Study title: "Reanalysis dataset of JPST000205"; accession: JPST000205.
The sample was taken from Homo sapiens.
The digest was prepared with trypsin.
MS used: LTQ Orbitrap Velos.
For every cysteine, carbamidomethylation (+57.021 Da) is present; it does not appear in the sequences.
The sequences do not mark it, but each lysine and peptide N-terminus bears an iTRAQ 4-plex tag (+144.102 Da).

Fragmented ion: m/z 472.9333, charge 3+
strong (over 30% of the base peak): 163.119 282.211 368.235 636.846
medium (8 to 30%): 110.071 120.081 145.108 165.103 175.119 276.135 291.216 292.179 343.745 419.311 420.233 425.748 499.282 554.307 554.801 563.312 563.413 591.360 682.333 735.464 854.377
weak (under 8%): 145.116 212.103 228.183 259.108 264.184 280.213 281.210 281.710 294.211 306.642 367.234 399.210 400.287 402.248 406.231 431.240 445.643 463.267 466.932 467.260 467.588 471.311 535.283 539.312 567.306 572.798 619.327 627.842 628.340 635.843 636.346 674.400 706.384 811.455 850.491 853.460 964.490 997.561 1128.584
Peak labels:
291.216: y(1)
563.413: y(2)
282.211: y(2)++
735.464: y(4)
368.235: y(4)++
850.491: y(5)
425.748: y(5)++
997.561: y(6)
499.282: y(6)++
563.312: y(7)++
292.179: b(1)
420.233: b(2)
567.306: b(3)
682.333: b(4)
854.377: b(6)
554.307: y(7)-H2O++
264.184: a(1)
539.312: a(3)
466.932: prec-H2O+++
467.260: prec-NH3+++
276.135: int. QF
120.081: Imm-F
145.108: tag ion
467.588: prec-NH3+++ isotope
Likeliest peptide: FQFDGDKK (99%)
Modifications: only the fixed ones | Monoisotopic mass: 1415.7774 Da | Share of listed intensity explained: 57% | Bonds covered: 6 of 7 | Observed mass: 1415.778 Da | Order not fixed by the main ion series: G5-D6